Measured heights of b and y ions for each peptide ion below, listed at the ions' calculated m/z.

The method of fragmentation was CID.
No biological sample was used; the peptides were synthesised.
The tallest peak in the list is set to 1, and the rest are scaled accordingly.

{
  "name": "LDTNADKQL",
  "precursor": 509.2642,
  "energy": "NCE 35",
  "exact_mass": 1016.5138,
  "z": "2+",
  "msms": [[229.118, 0.43, "b2+"], [260.160, 0.17, "y2+"], [330.166, 0.12, "b3+"], [379.688, 0.05, "b7++"], [388.255, 0.60, "y3+"], [395.209, 0.33, "y7++"], [443.717, 0.86, "b8++"], [444.209, 0.55, "b4+"], [452.722, 0.10, "y8++"], [503.282, 0.12, "y4+"], [515.246, 0.10, "b5+"], [574.320, 0.33, "y5+"], [630.273, 0.36, "b6+"], [688.362, 0.38, "y6+"], [758.368, 0.76, "b7+"], [789.410, 0.74, "y7+"], [886.427, 1.00, "b8+"], [904.437, 0.17, "y8+"]]
}

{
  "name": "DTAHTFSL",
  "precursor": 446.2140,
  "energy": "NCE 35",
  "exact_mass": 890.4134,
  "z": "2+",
  "msms": [[132.102, 0.15, "y1+"], [217.082, 0.12, "b2+"], [219.134, 0.51, "y2+"], [288.119, 0.02, "b3+"], [302.658, 0.01, "y5++"], [337.151, 0.01, "b6++"], [338.177, 0.01, "y6++"], [366.202, 0.09, "y3+"], [380.667, 0.29, "b7++"], [388.701, 0.04, "y7++"], [425.178, 0.12, "b4+"], [467.250, 0.04, "y4+"], [526.226, 0.07, "b5+"], [604.309, 0.06, "y5+"], [673.294, 0.66, "b6+"], [675.346, 0.30, "y6+"], [760.326, 1.00, "b7+"]]
}

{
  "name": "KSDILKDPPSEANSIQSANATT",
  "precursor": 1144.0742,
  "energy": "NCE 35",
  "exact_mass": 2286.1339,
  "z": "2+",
  "msms": [[444.245, 0.02, "b4+"], [557.329, 0.07, "b5+"], [685.424, 0.09, "b6+"], [692.321, 0.03, "y7+"], [800.451, 0.48, "b7+"], [862.447, 0.02, "b16++"], [897.504, 0.02, "b8+"], [905.963, 0.02, "b17++"], [941.481, 0.06, "b18++"], [994.557, 0.02, "b9+"], [998.503, 0.08, "b19++"], [1034.021, 0.21, "b20++"], [1077.517, 0.03, "y11+"], [1080.027, 0.02, "y21++"], [1081.589, 0.03, "b10+"], [1084.545, 0.25, "b21++"], [1210.631, 0.07, "b11+"], [1281.668, 0.04, "b12+"], [1390.645, 0.03, "y14+"], [1395.711, 0.04, "b13+"], [1482.743, 0.02, "b14+"], [1487.697, 1.00, "y15+"], [1595.828, 0.09, "b15+"], [1602.724, 0.05, "y16+"], [1723.886, 0.06, "b16+"], [1730.819, 0.03, "y17+"], [1843.903, 0.01, "y18+"], [1956.987, 0.03, "y19+"]]
}

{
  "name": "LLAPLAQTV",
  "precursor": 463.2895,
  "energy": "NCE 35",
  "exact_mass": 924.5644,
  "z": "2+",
  "msms": [[219.134, 1.00, "y2+"], [227.175, 0.15, "b2+"], [298.213, 0.35, "b3+"], [347.193, 0.19, "y3+"], [395.265, 0.05, "b4+"], [418.230, 0.08, "y4+"], [508.349, 0.12, "b5+"], [531.314, 0.01, "y5+"], [579.386, 0.25, "b6+"], [628.366, 0.52, "y6+"], [699.404, 0.03, "y7+"], [707.445, 0.16, "b7+"], [808.493, 0.35, "b8+"]]
}

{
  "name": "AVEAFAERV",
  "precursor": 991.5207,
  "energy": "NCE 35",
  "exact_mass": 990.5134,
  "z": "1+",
  "msms": [[300.155, 0.02, "b3+"], [371.193, 0.03, "b4+"], [403.230, 0.01, "y3+"], [474.267, 0.03, "y4+"], [518.261, 0.07, "b5+"], [589.298, 0.07, "b6+"], [621.336, 0.05, "y5+"], [692.373, 1.00, "y6+"], [718.341, 0.07, "b7+"], [821.415, 0.04, "y7+"], [874.442, 0.60, "b8+"], [920.484, 0.03, "y8+"]]
}

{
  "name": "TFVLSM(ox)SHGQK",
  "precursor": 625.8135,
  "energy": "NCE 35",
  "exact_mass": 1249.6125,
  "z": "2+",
  "msms": [[249.123, 0.56, "b2+"], [275.171, 0.02, "y2+"], [332.193, 0.16, "y3+"], [348.192, 0.42, "b3+"], [395.679, 0.07, "y7++"], [452.221, 0.16, "y8++"], [461.276, 0.09, "b4+"], [469.252, 0.21, "y4+"], [501.755, 0.86, "y9++"], [548.308, 0.07, "b5+"], [556.284, 0.19, "y5+"], [575.290, 0.16, "y10++"], [703.319, 0.19, "y6+"], [790.351, 1.00, "y7+"], [903.435, 0.77, "y8+"], [919.434, 0.14, "b8+"], [976.456, 0.09, "b9+"], [1002.504, 0.37, "y9+"], [1104.514, 0.16, "b10+"]]
}

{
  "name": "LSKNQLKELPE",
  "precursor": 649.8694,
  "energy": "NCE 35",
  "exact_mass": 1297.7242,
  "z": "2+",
  "msms": [[245.113, 0.67, "y2+"], [329.218, 0.01, "b3+"], [358.197, 0.06, "y3+"], [428.742, 0.03, "y7++"], [443.261, 0.04, "b4+"], [527.816, 0.14, "b9++"], [549.811, 0.23, "y9++"], [571.320, 0.04, "b5+"], [576.343, 0.29, "b10++"], [593.327, 0.09, "y10++"], [615.335, 0.10, "y5+"], [684.404, 0.07, "b6+"], [728.419, 0.05, "y6+"], [812.499, 0.07, "b7+"], [856.477, 0.02, "y7+"], [941.541, 0.08, "b8+"], [970.520, 0.11, "y8+"], [1054.625, 1.00, "b9+"]]
}

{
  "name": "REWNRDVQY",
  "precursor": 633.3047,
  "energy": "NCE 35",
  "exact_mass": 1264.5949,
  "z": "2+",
  "msms": [[286.151, 0.05, "b2+"], [310.140, 0.01, "y2+"], [371.691, 0.08, "b5++"], [409.208, 0.01, "y3+"], [429.204, 1.00, "b6++"], [472.230, 0.02, "b3+"], [478.738, 0.06, "b7++"], [490.733, 0.01, "y7++"], [542.768, 0.44, "b8++"], [586.273, 0.04, "b4+"], [680.336, 0.02, "y5+"], [857.401, 0.03, "b6+"], [980.458, 0.09, "y7+"], [1109.501, 0.05, "y8+"]]
}

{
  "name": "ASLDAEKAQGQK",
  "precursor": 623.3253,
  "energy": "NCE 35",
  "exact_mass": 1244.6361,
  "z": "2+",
  "msms": [[272.160, 0.03, "b3+"], [275.171, 0.12, "y2+"], [330.195, 0.02, "y6++"], [332.193, 0.22, "y3+"], [387.187, 0.47, "b4+"], [394.717, 0.02, "y7++"], [430.235, 0.31, "y8++"], [457.733, 0.02, "b9++"], [458.225, 0.06, "b5+"], [460.251, 0.17, "y4+"], [486.243, 0.14, "b10++"], [487.749, 0.53, "y9++"], [531.289, 0.67, "y5+"], [544.291, 1.00, "y10++"], [550.273, 0.11, "b11++"], [587.267, 0.59, "b6+"], [659.383, 0.71, "y6+"], [715.362, 0.08, "b7+"], [786.399, 0.20, "b8+"], [788.426, 0.61, "y7+"], [859.463, 0.73, "y8+"], [914.458, 0.27, "b9+"], [971.479, 0.13, "b10+"], [974.490, 0.60, "y9+"], [1087.574, 0.07, "y10+"], [1099.538, 0.29, "b11+"]]
}

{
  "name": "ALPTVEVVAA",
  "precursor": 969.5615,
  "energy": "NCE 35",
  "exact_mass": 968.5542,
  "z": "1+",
  "msms": [[482.297, 0.04, "b5+"], [488.271, 0.01, "y5+"], [611.340, 0.10, "b6+"], [710.408, 0.32, "b7+"], [785.440, 0.15, "y8+"], [809.477, 0.89, "b8+"], [880.514, 1.00, "b9+"], [898.524, 0.09, "y9+"]]
}

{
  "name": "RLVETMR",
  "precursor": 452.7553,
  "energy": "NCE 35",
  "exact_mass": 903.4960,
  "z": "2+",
  "msms": [[175.119, 0.62, "y1+"], [270.192, 0.07, "b2+"], [306.159, 0.10, "y2+"], [318.163, 0.10, "y5++"], [369.261, 0.14, "b3+"], [407.207, 0.86, "y3+"], [498.303, 1.00, "b4+"], [536.250, 0.14, "y4+"], [599.351, 0.48, "b5+"], [635.318, 0.48, "y5+"], [730.392, 1.00, "b6+"], [748.402, 0.83, "y6+"]]
}

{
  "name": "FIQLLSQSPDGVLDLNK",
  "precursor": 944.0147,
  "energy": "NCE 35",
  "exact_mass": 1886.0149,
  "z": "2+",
  "msms": [[374.240, 0.12, "y3+"], [389.218, 0.19, "b3+"], [437.237, 0.06, "y8++"], [489.267, 0.24, "y4+"], [502.302, 0.24, "b4+"], [529.280, 0.01, "y10++"], [593.309, 0.01, "y11++"], [602.351, 0.33, "y5+"], [615.386, 0.40, "b5+"], [636.825, 0.02, "y12++"], [701.419, 0.07, "y6+"], [702.419, 0.24, "b6+"], [749.909, 0.01, "y14++"], [758.441, 0.13, "y7+"], [813.940, 0.26, "y15++"], [830.477, 0.37, "b7+"], [870.481, 0.14, "y16++"], [873.468, 0.04, "y8+"], [917.509, 0.64, "b8+"], [970.520, 1.00, "y9+"], [1014.562, 0.02, "b9+"], [1057.552, 0.96, "y10+"], [1129.589, 0.06, "b10+"], [1185.611, 0.24, "y11+"], [1186.610, 0.18, "b11+"], [1272.643, 0.84, "y12+"], [1285.679, 0.24, "b12+"], [1385.727, 0.16, "y13+"], [1398.763, 0.16, "b13+"], [1498.811, 0.09, "y14+"], [1513.790, 0.07, "b14+"], [1626.874, 0.12, "y15+"], [1740.917, 0.08, "b16+"]]
}

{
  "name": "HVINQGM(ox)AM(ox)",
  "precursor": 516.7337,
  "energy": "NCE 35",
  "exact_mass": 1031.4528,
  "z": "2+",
  "msms": [[166.053, 0.17, "y1+"], [237.135, 0.40, "b2+"], [350.219, 0.78, "b3+"], [384.126, 0.05, "y3+"], [434.211, 0.15, "b8++"], [441.147, 0.35, "y4+"], [464.262, 0.21, "b4+"], [569.206, 0.23, "y5+"], [592.320, 0.33, "b5+"], [649.342, 0.07, "b6+"], [683.249, 1.00, "y6+"], [796.333, 0.51, "y7+"], [867.414, 0.43, "b8+"]]
}

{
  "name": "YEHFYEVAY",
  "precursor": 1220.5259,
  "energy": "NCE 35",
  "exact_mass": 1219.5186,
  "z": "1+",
  "msms": [[430.172, 0.04, "b3+"], [577.241, 0.10, "b4+"], [740.304, 0.11, "b5+"], [869.346, 0.32, "b6+"], [928.420, 0.11, "y7+"], [968.415, 0.95, "b7+"], [1039.452, 1.00, "b8+"], [1057.463, 0.02, "y8+"]]
}